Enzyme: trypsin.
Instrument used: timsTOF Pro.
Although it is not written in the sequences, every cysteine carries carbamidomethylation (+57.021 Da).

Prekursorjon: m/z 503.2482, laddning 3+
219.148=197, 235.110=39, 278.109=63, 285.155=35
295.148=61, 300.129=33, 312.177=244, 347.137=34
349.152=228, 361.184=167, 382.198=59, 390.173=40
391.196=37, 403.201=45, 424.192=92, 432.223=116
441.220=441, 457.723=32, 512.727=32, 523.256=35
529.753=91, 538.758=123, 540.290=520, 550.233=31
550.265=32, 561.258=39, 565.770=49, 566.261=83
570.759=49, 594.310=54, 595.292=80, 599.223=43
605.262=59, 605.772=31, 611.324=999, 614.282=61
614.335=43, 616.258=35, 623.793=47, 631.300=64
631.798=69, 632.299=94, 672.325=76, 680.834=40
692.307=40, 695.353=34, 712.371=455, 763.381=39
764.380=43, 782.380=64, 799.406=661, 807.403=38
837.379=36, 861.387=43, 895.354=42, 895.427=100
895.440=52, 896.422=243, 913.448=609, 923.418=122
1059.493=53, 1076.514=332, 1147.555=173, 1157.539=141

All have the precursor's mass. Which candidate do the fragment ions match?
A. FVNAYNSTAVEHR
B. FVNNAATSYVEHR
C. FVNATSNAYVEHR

A (FVNAYNSTAVEHR). In terms of matched b and y ions, the counts are 15 for A, 7 for B and 10 for C.

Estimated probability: 99%
Assignments: 611.324 y5 | 799.406 y7 | 913.448 y8 | 540.290 y4 | 712.371 y6 | 441.220 y3 | 1076.514 y9 | 312.177 y2 | 896.422 y8-17 | 349.152 NAY internal | 219.148 a2 | 1147.555 y10 | 361.184 b3 | 538.758 y9^2+ | 432.223 b4 | 632.299 y11^2+ iso2 | 424.192 y3-17 | 529.753 y9-18^2+ | 595.292 b5 | 672.325 y12-17^2+ | 631.798 y11^2+ iso1 | 631.300 y11^2+ | 782.380 y7-17 | 295.148 y2-17 | 1059.493 y9-17 | 895.440 y8-18 | 565.770 y10-17^2+ | 692.307 b6-17 | 680.834 y12^2+ | 235.110 AY internal | 391.196 y7-18^2+ | 285.155 VNA internal | 523.256 y4-17 | 695.353 y6-17